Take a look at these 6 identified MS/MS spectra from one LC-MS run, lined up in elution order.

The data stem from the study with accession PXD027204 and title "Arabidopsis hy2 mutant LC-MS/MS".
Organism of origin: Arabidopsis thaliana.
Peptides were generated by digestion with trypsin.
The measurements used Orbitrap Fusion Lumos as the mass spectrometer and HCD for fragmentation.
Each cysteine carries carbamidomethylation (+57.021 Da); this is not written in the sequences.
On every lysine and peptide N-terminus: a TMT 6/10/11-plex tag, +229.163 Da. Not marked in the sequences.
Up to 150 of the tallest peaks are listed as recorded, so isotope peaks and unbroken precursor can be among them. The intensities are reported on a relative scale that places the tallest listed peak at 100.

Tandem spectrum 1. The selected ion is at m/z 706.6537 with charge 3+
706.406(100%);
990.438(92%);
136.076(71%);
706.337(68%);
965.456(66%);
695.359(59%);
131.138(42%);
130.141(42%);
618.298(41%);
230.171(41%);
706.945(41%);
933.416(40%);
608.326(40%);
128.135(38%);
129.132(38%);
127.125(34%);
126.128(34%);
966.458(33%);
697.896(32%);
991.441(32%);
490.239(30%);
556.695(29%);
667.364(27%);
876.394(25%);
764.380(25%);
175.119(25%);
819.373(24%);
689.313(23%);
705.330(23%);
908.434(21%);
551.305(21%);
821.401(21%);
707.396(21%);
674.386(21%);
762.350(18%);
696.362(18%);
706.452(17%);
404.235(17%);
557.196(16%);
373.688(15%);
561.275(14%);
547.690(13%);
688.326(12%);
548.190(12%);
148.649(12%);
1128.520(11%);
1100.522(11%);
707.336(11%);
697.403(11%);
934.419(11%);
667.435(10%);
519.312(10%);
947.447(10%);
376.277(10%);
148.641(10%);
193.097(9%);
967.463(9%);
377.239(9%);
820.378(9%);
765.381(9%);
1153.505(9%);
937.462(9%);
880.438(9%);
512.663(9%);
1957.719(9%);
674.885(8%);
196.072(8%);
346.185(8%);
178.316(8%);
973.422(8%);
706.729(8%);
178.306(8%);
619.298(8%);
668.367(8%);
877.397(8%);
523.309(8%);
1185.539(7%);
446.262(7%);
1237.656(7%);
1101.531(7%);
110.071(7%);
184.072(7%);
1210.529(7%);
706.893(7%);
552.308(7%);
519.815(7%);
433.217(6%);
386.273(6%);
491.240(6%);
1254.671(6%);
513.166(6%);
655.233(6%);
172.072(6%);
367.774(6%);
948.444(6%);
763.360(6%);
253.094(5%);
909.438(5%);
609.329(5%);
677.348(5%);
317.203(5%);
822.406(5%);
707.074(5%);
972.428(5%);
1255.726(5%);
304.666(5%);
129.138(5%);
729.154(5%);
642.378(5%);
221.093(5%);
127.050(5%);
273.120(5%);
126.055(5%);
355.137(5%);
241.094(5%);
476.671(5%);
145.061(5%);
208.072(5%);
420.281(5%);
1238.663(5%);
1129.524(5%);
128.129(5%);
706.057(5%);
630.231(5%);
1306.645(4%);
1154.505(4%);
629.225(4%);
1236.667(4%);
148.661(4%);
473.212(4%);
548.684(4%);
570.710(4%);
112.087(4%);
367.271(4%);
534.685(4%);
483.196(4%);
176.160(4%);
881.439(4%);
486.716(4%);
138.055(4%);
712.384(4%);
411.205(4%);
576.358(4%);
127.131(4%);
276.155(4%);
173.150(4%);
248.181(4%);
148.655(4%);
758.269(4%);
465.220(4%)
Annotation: 112.087 is imm. R-NH3, 126.128 is tag reporter, 127.050 is internal S[-18.0106]G, 127.125 is tag reporter, 127.131 is tag reporter, 128.129 is tag reporter, 128.135 is tag reporter, 129.132 is tag reporter, 129.138 is tag reporter, 130.141 is tag reporter, 131.138 is tag reporter, 136.076 is imm. Y, 145.061 is internal GS, 172.072 is internal GN, 175.119 is y1, 193.097 is internal GY-CO, 221.093 is internal GY, 230.171 is cleaved tag, 273.120 is internal GSGA, 317.203 is b1, 346.185 is y3, 404.235 is b2, 433.217 is y4, 473.212 is y5-NH3, 486.716 is y13-H2O++, 490.239 is y5, 491.240 is y5 13C, 523.309 is a3, 551.305 is b3, 552.308 is b3 13C, 561.275 is y6, 608.326 is b4, 609.329 is b4 13C, 618.298 is y7, 619.298 is y7 13C, 667.364 is a5, 668.367 is a5 13C, 677.348 is b5-H2O, 695.359 is b5, 696.362 is b5 13C, 762.350 is y9, 763.360 is y9 13C, 764.380 is b6, 765.381 is b6 13C, 819.373 is y10, 820.378 is y10 13C, 821.401 is b7, 822.406 is b7 13C, 876.394 is y11, 877.397 is y11 13C, 880.438 is a8, 881.439 is a8 13C, 908.434 is b8, 909.438 is b8 13C, 933.416 is y12, 934.419 is y12 13C, 937.462 is a9, 947.447 is b9-H2O, 948.444 is b9-H2O 13C, 965.456 is b9, 966.458 is b9 13C, 967.463 is b9 13C2, 972.428 is y13-H2O, 990.438 is y13, 991.441 is y13 13C, 1100.522 is a10, 1101.531 is a10 13C, 1128.520 is b10, 1129.524 is b10 13C, 1153.505 is y14, 1154.505 is y14 13C, 1185.539 is b11, 1210.529 is y15
Likeliest peptide: SSFGSS[-18.0106]GSGYGGGGGSGAGSGNR
Certainty: high, 85%
Other candidates: other (very low, 15%)
Cleavages seen: 20 of 22

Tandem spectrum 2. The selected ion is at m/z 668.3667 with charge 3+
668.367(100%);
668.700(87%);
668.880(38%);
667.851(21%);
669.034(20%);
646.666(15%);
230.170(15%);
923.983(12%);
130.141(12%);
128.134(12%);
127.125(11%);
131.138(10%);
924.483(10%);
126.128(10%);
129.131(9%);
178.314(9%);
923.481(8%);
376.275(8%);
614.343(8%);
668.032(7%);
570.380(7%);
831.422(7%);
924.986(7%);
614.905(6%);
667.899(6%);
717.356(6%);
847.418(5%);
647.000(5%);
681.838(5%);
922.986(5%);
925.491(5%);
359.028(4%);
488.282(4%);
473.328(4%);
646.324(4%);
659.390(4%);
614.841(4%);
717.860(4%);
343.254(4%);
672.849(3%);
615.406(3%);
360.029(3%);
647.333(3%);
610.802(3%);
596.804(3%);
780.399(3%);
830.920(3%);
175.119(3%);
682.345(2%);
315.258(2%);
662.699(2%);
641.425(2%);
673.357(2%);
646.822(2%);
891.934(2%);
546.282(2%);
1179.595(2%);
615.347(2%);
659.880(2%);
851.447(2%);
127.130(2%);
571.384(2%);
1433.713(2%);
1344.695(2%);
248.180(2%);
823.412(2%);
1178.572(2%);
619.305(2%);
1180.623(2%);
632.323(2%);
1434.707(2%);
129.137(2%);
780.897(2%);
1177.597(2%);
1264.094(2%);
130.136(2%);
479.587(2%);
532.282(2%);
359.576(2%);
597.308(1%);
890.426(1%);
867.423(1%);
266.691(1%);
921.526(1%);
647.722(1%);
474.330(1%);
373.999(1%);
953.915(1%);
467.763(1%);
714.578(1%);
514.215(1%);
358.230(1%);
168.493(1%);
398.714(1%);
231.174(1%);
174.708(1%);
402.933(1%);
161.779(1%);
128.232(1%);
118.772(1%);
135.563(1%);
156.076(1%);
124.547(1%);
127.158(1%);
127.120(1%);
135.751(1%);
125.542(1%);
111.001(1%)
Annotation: 126.128 is tag reporter, 127.120 is tag reporter, 127.125 is tag reporter, 127.130 is tag reporter, 128.134 is tag reporter, 129.131 is tag reporter, 129.137 is tag reporter, 130.136 is tag reporter, 130.141 is tag reporter, 131.138 is tag reporter, 230.170 is cleaved tag, 231.174 is cleaved tag 13C, 315.258 is a1, 343.254 is b1, 376.275 is y1, 467.763 is y7++, 473.328 is y2, 474.330 is y2 13C, 532.282 is y8++, 570.380 is y3, 571.384 is y3 13C, 659.390 is b4, 668.367 is precursor+++, 668.700 is precursor+++ 13C, 669.034 is precursor+++ 13C2, 672.849 is y11++, 673.357 is y11++ 13C, 780.399 is y13++, 780.897 is y13++ 13C, 830.920 is y14++, 1344.695 is y11, 1433.713 is b12, 1434.707 is b12 13C
Likeliest peptide: LTSQPPSEEAAAPPK with a sodium ion in place of a proton (+21.982 Da) (unlocalised)
Certainty: high, 90%

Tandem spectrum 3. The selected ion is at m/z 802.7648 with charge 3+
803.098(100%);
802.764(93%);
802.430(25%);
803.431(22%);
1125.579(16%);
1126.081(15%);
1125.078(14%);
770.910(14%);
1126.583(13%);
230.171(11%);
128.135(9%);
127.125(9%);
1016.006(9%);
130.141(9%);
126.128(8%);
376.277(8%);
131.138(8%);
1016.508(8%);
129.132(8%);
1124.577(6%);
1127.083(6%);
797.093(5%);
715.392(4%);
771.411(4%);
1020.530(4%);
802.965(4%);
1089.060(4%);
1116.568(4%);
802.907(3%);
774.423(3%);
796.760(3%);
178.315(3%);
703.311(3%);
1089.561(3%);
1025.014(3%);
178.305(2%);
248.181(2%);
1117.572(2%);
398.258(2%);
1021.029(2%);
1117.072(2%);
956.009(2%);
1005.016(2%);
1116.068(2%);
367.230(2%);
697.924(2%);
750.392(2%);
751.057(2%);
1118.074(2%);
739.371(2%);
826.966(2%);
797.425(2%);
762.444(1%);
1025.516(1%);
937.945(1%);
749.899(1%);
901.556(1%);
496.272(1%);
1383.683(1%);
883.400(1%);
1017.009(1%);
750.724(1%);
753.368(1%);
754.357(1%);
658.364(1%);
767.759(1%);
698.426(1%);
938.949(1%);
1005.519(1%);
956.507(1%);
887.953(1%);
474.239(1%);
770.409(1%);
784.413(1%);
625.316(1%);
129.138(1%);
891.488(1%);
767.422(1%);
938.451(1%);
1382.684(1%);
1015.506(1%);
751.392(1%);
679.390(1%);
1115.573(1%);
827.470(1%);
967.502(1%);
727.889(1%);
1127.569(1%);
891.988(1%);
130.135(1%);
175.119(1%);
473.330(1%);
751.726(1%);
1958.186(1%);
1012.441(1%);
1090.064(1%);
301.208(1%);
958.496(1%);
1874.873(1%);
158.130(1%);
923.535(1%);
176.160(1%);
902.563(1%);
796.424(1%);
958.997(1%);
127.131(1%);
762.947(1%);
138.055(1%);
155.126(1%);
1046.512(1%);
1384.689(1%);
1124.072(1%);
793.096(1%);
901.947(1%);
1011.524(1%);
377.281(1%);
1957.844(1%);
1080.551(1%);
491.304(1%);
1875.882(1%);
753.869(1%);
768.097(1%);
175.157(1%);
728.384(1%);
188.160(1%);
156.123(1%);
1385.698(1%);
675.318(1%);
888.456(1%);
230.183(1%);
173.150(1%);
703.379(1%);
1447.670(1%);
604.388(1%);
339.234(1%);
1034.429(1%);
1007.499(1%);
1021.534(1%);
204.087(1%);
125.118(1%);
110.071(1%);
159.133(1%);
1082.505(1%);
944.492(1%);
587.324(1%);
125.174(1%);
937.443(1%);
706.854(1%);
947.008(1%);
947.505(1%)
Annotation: 110.071 is imm. H, 126.128 is tag reporter, 127.125 is tag reporter, 127.131 is tag reporter, 128.135 is tag reporter, 129.132 is tag reporter, 129.138 is tag reporter, 130.135 is tag reporter, 130.141 is tag reporter, 131.138 is tag reporter, 230.171 is cleaved tag, 339.234 is a1, 367.230 is b1, 376.277 is y1, 377.281 is y1 13C, 491.304 is y2, 496.272 is b2, 604.388 is y3, 625.316 is b3, 753.368 is b8++, 753.869 is b8++ 13C, 754.357 is b4, 762.444 is y9++, 762.947 is y9++ 13C, 796.760 is precursor-H2O+++, 797.093 is precursor-H2O+++ 13C, 797.425 is precursor-H2O+++ 13C2, 802.764 is precursor+++, 803.098 is precursor+++ 13C, 803.431 is precursor+++ 13C2, 826.966 is y10++, 827.470 is y10++ 13C, 883.400 is b5, 891.488 is y11++, 891.988 is y11++ 13C, 901.556 is y6, 901.947 is b11++, 902.563 is y6 13C, 947.008 is y12-H2O++, 947.505 is y12-H2O++ 13C, 956.009 is y12++, 956.507 is y12++ 13C, 958.496 is b12++, 958.997 is b12++ 13C, 1007.499 is b13-NH3++, 1011.524 is y13-H2O++, 1016.006 is b13++, 1016.508 is b13++ 13C, 1017.009 is b13++ 13C2, 1020.530 is y13++, 1021.029 is y13++ 13C, 1021.534 is y13++ 13C2, 1034.429 is b6
Likeliest peptide: HEEEEENKPSLLDK and a sodium ion in place of a proton (+21.982 Da), position not fixed by the fragments
Certainty: high, 90%

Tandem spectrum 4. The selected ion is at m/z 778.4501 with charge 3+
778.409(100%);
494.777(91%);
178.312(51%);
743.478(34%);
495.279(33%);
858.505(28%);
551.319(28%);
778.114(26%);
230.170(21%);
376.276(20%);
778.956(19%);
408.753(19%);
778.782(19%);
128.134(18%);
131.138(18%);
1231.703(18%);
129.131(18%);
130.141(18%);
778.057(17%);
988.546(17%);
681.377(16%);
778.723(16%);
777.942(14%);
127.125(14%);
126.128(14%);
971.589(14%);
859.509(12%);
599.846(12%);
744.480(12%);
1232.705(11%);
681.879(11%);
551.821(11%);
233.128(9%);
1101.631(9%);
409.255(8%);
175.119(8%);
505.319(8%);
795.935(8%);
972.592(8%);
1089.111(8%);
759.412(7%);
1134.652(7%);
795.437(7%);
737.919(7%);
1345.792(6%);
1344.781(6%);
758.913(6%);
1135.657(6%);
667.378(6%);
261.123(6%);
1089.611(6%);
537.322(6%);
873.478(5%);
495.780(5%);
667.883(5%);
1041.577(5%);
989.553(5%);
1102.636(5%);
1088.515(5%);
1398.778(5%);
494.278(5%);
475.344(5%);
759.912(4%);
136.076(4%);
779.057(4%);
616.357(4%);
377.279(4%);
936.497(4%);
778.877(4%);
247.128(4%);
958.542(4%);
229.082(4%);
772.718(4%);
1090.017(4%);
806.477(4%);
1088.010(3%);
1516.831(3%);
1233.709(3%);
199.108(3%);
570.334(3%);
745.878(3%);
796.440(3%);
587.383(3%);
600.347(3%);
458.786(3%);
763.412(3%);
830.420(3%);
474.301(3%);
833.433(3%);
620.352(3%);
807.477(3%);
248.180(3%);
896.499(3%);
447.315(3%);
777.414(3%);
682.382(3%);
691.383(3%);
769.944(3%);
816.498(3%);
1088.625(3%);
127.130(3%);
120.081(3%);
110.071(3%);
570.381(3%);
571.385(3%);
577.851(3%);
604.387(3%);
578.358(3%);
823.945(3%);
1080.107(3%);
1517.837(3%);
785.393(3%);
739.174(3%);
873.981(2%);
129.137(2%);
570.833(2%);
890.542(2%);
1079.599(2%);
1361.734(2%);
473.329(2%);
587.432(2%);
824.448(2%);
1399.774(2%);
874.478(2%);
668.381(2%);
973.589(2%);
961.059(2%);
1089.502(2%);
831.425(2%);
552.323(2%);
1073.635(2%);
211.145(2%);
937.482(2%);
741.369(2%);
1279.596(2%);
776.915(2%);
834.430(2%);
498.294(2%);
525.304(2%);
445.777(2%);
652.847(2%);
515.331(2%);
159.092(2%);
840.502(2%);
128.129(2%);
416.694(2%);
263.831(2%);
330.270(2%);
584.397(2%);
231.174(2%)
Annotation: 126.128 is tag reporter, 127.125 is tag reporter, 127.130 is tag reporter, 128.129 is tag reporter, 128.134 is tag reporter, 129.131 is tag reporter, 129.137 is tag reporter, 130.141 is tag reporter, 131.138 is tag reporter, 136.076 is imm. Y, 175.119 is y1, 211.145 is internal LP, 230.170 is cleaved tag, 231.174 is cleaved tag 13C, 233.128 is internal PY-CO, 261.123 is internal PY, 408.753 is b3++, 409.255 is b3++ 13C, 474.301 is y4, 494.777 is b5++, 495.279 is b5++ 13C, 495.780 is b5++ 13C2, 551.319 is b6++, 551.821 is b6++ 13C, 552.323 is b6++ 13C2, 587.383 is y5, 587.432 is b1, 599.846 is b7++, 600.347 is b7++ 13C, 616.357 is y11++, 681.377 is b8++, 681.879 is b8++ 13C, 682.382 is b8++ 13C2, 737.919 is b9++, 743.478 is y7, 744.480 is y7 13C, 778.114 is precursor+++, 795.437 is b10++, 795.935 is b10++ 13C, 796.440 is b10++ 13C2, 816.498 is b3, 823.945 is b11++, 824.448 is b11++ 13C, 840.502 is y8-H2O, 858.505 is y8, 859.509 is y8 13C, 873.478 is b12++, 873.981 is b12++ 13C, 874.478 is b12++ 13C2, 971.589 is y9, 972.592 is y9 13C, 973.589 is y9 13C2, 988.546 is b5, 989.553 is b5 13C, 1073.635 is a6, 1101.631 is b6, 1102.636 is b6 13C, 1134.652 is y10, 1135.657 is y10 13C, 1231.703 is y11, 1232.705 is y11 13C, 1233.709 is y11 13C2, 1344.781 is y12, 1345.792 is y12 13C, 1516.831 is y14, 1517.837 is y14 13C
Likeliest peptide: KNDGDLPYLN[+0.9840]GVILVSR selected as M+1
Certainty: high, 90%
Cleavages seen: 12 of 16

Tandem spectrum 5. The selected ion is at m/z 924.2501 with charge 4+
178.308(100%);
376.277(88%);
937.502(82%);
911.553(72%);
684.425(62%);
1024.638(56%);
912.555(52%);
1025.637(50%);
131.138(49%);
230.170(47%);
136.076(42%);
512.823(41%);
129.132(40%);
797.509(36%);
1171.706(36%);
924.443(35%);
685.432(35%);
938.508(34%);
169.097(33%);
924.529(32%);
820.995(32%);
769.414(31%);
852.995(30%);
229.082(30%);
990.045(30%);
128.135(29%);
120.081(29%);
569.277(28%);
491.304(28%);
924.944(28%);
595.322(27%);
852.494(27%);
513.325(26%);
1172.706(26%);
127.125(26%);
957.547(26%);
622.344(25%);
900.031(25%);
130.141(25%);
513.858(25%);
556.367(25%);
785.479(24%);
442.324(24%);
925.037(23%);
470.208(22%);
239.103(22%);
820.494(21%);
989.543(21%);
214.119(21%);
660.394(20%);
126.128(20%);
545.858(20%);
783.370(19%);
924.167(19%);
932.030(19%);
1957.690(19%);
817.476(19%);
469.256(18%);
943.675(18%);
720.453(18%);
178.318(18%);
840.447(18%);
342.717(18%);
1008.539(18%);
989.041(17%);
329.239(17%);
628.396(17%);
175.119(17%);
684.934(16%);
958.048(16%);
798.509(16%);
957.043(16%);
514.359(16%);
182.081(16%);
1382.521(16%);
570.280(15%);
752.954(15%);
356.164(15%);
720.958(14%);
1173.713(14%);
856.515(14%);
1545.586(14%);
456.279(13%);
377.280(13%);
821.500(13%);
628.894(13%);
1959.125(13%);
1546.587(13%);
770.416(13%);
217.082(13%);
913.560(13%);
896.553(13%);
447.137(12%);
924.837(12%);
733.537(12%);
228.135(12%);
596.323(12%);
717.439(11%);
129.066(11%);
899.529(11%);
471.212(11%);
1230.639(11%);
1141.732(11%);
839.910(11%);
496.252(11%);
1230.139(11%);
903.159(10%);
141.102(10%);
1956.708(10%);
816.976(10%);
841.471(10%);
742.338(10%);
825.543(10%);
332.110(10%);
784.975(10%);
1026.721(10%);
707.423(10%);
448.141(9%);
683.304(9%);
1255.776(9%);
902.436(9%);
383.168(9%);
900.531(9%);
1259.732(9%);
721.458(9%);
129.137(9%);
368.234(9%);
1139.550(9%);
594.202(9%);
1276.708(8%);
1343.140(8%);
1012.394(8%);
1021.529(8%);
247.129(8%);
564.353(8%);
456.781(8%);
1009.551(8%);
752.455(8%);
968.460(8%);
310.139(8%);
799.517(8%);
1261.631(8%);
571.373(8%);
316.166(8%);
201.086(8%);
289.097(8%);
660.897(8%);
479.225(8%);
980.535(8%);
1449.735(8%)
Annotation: 120.081 is imm. F, 126.128 is tag reporter, 127.125 is tag reporter, 128.135 is tag reporter, 129.132 is tag reporter, 129.137 is tag reporter, 130.141 is tag reporter, 131.138 is tag reporter, 230.170 is cleaved tag, 329.239 is b1, 332.110 is internal SED, 376.277 is y1, 377.280 is y1 13C, 442.324 is b2, 447.137 is internal SEDD, 513.858 is y5-CH4SO++, 514.359 is y5-CH4SO++ 13C, 545.858 is y5++, 556.367 is b3, 628.396 is y7-CH4SO++, 628.894 is y7-CH4SO++ 13C, 660.394 is y7++, 660.897 is y7++ 13C, 684.425 is b4, 685.432 is b4 13C, 720.453 is y9-CH4SO++, 720.958 is y9-CH4SO++ 13C, 721.458 is y9-CH4SO++ 13C2, 733.537 is y2, 752.455 is y9++, 752.954 is y9++ 13C, 784.975 is y10-CH4SO++, 785.479 is y10-CH4SO++ 13C, 797.509 is b5, 798.509 is b5 13C, 799.517 is b5 13C2, 816.976 is y10++, 817.476 is y10++ 13C, 820.494 is y11-CH4SO++, 820.995 is y11-CH4SO++ 13C, 821.500 is y11-CH4SO++ 13C2, 852.494 is y11++, 852.995 is y11++ 13C, 911.553 is b6, 912.555 is b6 13C, 913.560 is b6 13C2, 943.675 is y4, 957.043 is y14-CH4SO++, 957.547 is y14-CH4SO++ 13C, 958.048 is y14-CH4SO++ 13C2, 980.535 is y14-NH3++, 989.041 is y14++, 989.543 is y14++ 13C, 990.045 is y14++ 13C2, 1024.638 is b7, 1025.637 is b7 13C, 1141.732 is y6-CH4SO, 1171.706 is b8, 1172.706 is b8 13C, 1173.713 is b8 13C2, 1255.776 is y7-CH4SO, 1261.631 is y19++
Likeliest peptide: VLNQLNLFSEDDVDSAAEALNDM[+15.9949]PIKK selected as M+1
Certainty: very high, 99%
Cleavages seen: 17 of 26

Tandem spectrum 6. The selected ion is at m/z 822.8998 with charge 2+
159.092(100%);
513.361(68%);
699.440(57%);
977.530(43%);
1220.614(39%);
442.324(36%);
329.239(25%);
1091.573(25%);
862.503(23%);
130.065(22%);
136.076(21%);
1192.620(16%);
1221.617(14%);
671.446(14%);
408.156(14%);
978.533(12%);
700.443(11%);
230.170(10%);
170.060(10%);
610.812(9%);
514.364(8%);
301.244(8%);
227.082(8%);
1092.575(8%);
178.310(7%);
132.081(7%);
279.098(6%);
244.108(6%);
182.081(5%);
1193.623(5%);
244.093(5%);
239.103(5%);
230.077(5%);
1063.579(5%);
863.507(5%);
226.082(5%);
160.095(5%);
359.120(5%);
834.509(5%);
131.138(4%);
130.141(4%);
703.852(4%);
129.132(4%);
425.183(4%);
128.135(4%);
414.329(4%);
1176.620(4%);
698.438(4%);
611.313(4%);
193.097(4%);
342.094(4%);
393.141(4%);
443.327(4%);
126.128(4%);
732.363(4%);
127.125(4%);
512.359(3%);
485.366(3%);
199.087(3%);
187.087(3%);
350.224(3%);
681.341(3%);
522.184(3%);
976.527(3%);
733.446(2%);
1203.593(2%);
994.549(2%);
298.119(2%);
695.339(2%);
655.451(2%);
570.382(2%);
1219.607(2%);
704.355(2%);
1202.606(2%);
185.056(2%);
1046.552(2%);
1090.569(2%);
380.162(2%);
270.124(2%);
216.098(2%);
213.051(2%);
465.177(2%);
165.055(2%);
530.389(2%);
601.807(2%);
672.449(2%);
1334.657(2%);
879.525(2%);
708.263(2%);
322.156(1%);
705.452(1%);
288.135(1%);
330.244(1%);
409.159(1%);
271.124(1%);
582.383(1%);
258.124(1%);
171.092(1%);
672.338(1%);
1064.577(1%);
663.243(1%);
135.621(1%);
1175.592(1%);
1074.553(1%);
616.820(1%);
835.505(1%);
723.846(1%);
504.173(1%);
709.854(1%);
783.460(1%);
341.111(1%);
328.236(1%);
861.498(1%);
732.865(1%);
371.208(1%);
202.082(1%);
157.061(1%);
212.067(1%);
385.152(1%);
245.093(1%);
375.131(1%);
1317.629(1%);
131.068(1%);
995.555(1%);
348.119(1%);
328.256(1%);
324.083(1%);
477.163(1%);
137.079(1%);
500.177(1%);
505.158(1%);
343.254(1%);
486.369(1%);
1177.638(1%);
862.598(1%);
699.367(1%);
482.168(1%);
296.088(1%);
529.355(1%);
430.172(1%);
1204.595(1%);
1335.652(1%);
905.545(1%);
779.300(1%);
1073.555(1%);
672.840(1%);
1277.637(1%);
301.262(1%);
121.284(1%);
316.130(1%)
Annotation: 126.128 is tag reporter, 127.125 is tag reporter, 128.135 is tag reporter, 129.132 is tag reporter, 130.141 is tag reporter, 131.138 is tag reporter, 136.076 is imm. Y, 137.079 is imm. Y 13C, 159.092 is imm. W, 160.095 is imm. W 13C, 182.081 is y1, 202.082 is internal DN-CO, 216.098 is internal NE-CO, 226.082 is internal NE-H2O, 230.077 is internal DN, 230.170 is cleaved tag, 239.103 is y2, 244.093 is internal NE, 244.108 is internal WG, 258.124 is internal AW, 279.098 is internal YD, 288.135 is internal EW-CO, 298.119 is internal EW-H2O, 301.244 is a1, 316.130 is internal EW, 329.239 is b1, 330.244 is b1 13C, 341.111 is internal DNE-H2O, 359.120 is internal DNE, 371.208 is internal IAW, 393.141 is internal YDN, 414.329 is a2, 425.183 is y3, 430.172 is internal NEW, 442.324 is b2, 443.327 is b2 13C, 465.177 is internal WYD, 485.366 is a3, 486.369 is a3 13C, 513.361 is b3, 514.364 is b3 13C, 522.184 is internal YDNE, 671.446 is a4, 672.449 is a4 13C, 699.440 is b4, 700.443 is b4 13C, 834.509 is a5, 835.505 is a5 13C, 862.503 is b5, 863.507 is b5 13C, 977.530 is b6, 978.533 is b6 13C, 1063.579 is a7, 1064.577 is a7 13C, 1073.555 is b7-H2O, 1074.553 is b7-NH3, 1091.573 is b7, 1092.575 is b7 13C, 1192.620 is a8, 1193.623 is a8 13C, 1202.606 is b8-H2O, 1203.593 is b8-NH3, 1204.595 is b8-NH3 13C, 1220.614 is b8, 1221.617 is b8 13C
Likeliest peptide: VIAWYDNEWGY
Certainty: very high, 99%
Cleavages seen: 10 of 10
Cleavage: one end was not made by the enzyme